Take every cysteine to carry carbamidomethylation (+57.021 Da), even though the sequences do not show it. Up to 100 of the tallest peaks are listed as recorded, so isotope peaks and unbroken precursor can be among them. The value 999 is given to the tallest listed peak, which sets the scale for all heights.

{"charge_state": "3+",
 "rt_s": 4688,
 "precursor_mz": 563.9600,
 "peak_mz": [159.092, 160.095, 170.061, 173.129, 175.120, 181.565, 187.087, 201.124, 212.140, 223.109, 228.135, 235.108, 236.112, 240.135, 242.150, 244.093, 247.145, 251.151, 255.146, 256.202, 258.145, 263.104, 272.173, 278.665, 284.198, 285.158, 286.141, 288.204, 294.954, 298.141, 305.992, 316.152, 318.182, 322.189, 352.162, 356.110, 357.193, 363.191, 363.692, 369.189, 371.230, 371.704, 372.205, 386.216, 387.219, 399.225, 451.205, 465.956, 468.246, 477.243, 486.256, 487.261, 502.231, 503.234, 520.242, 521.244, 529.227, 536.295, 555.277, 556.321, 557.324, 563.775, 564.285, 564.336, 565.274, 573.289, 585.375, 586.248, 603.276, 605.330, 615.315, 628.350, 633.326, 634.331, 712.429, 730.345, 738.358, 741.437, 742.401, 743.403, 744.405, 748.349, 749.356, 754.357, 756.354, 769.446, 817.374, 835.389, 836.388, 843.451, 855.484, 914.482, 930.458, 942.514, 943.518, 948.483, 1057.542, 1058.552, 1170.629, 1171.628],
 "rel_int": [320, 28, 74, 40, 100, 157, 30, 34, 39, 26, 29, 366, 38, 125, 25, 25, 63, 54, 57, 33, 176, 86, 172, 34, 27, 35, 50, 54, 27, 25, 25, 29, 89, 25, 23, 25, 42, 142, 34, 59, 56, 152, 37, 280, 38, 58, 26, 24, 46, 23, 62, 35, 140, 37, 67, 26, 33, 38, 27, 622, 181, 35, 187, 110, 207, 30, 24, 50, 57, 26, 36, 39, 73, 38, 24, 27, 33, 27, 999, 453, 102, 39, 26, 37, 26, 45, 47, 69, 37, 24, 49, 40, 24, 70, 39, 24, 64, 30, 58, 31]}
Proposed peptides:
  DFSK[Acetyl]LDSIWK[Acetyl]NPR - 90%
PTMs: acetylation on K4 and acetylation on K10
Elemental formula: C77H116N20O23
Calculated mass: 1688.8522 Da
Mass error: +3.5 ppm
Cleavages seen: 10 of 12
Protein's organism: Saccharomyces cerevisiae
Fragment annotation:
y5 742.401
y4 556.321
y5+i 743.403
a2 235.108
imm W 159.092
y3 386.216
y4+i 557.324
int SK[Acetyl] 258.145
y2 272.173
y5^2 371.704
y5-NH3^2 363.191
b4-H2O 502.231
int SK[Acetyl]-H2O 240.135
y5+2i 744.405
y1 175.120
b2 263.104
b5 633.326
y7 942.514
b7 835.389
b4 520.242
y8 1057.542
int SK[Acetyl]LD 486.256
y3-NH3 369.189
int K[Acetyl]LD 399.225
y9 1170.629
y2-NH3 255.146
int SK[Acetyl]L 371.230
y6 855.484
b7-H2O 817.374
int WK[Acetyl] 357.193
int SI-CO 173.129
y7+i 943.518
b6 748.349
y3+i 387.219
b5+i 634.331
a2+i 236.112
b4-H2O+i 503.234
y5^2+i 372.205
b7+i 836.388
b5-H2O 615.315
int K[Acetyl]N 285.158
int SK[Acetyl]LD+i 487.261
y5-NH3^2+i 363.692
y4^2 278.665
int SI 201.124
int K[Acetyl]L-CO 256.202
y9+i 1171.628
y8+i 1058.552
int LDS 316.152
imm W+i 160.095
b6-H2O 730.345
int K[Acetyl]L 284.198
a5 605.330
b4+i 521.244
b6+i 749.356
int LDS-H2O 298.141
b8-H2O 930.458

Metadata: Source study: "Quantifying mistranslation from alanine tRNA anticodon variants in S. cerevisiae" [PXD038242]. The sample was sourced from Saccharomyces cerevisiae. Recorded for this sample: material: cells; medium: medium lacking leucine and uracil. Digestion: trypsin. The instrument was Orbitrap Eclipse, and the fragmentation method was HCD.